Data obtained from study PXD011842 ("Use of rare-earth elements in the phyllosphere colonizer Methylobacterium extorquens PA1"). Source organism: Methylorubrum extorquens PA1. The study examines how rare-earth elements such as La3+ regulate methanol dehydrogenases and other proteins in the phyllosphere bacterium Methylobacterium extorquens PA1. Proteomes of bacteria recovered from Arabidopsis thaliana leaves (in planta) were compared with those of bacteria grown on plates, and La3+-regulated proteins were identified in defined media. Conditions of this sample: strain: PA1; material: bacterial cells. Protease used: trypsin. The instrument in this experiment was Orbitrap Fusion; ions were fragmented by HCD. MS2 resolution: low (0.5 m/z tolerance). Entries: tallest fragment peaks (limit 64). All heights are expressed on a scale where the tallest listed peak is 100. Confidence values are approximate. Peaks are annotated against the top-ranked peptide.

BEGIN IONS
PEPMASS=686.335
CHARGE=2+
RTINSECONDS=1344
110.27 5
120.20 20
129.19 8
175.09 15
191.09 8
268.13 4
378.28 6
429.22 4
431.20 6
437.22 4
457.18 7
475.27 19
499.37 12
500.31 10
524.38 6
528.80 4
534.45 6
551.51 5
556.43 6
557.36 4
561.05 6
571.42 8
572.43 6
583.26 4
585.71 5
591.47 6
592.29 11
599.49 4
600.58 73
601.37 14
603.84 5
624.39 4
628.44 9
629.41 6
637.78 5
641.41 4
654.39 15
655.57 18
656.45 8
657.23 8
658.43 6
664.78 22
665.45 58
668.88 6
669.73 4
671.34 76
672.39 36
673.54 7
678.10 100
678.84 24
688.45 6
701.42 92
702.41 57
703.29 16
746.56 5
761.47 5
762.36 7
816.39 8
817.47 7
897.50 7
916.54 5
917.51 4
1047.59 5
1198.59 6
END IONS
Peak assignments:
  175.09 y1
  475.27 y4
  701.42 y6
  816.39 y7
  600.58 y10 2+
  457.18 b3
  556.43 b4
  671.34 b5
  654.39 b5-NH3
  429.22 a3
  672.39 b5 M+1
Interpretation: (+43.01)-EQRVDPETQAR
Certainty: 40%